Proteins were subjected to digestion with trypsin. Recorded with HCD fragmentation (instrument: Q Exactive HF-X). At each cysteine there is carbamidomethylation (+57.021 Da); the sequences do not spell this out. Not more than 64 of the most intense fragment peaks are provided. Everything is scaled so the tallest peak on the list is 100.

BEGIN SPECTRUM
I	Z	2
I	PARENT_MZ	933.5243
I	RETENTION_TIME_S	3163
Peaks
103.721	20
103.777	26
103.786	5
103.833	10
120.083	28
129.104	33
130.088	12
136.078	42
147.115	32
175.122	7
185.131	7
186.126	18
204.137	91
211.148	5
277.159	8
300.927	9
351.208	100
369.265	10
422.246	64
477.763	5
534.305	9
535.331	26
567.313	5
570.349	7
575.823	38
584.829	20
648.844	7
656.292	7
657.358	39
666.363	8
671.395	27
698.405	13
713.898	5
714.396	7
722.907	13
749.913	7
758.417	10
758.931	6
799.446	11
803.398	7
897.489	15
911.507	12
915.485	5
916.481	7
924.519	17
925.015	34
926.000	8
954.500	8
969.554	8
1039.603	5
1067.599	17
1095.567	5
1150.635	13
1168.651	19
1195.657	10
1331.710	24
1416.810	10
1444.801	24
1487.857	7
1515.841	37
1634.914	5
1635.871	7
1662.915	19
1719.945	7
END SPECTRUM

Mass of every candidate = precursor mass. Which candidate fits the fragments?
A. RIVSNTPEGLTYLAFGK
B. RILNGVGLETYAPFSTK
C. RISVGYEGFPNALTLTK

Answer: A, RIVSNTPEGLTYLAFGK. Matching the b and y ions to the spectrum gives 24 for A, 1 for B and 1 for C.

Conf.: 99%
Annotated peaks:
| m/z | ion |
|---|---|
| 351.208 | y3 |
| 204.137 | y2 |
| 422.246 | y4 |
| 136.078 | Imm-Y |
| 657.358 | b12-H2O++ |
| 575.823 | b11-H2O++ |
| 1515.841 | b14 |
| 925.015 | precursor-NH3++ |
| 129.104 | y1-H2O |
| 147.115 | y1 |
| 120.083 | Imm-F |
| 671.395 | b6 |
| 535.331 | y5 |
| 1444.801 | b13 |
| 1331.710 | b12 |
| 584.829 | b11++ |
| 1168.651 | b11 |
| 1662.915 | b15 |
| 186.126 | y2-H2O |
| 1067.599 | b10 |
| 924.519 | precursor-H2O++ |
| 897.489 | b8 |
| 722.907 | b13++ |
| 1150.635 | b11-H2O |
| 698.405 | y6 |
| 130.088 | y1-NH3 |
| 799.446 | y7 |
| 1195.657 | y11 |
| 1416.810 | a13 |
| 758.417 | b14++ |
| 369.265 | b3 |
| 534.305 | b10++ |
| 666.363 | b12++ |
| 954.500 | b9 |
| 969.554 | y9 |
| 277.159 | int(YL) |
| 714.396 | b13-NH3++ |
| 185.131 | int(LA) |
| 570.349 | b5 |
| 1719.945 | b16 |
| 749.913 | b14-NH3++ |
| 713.898 | b13-H2O++ |
| 1634.914 | a15 |
| 1039.603 | a10 |
| 477.763 | b9++ |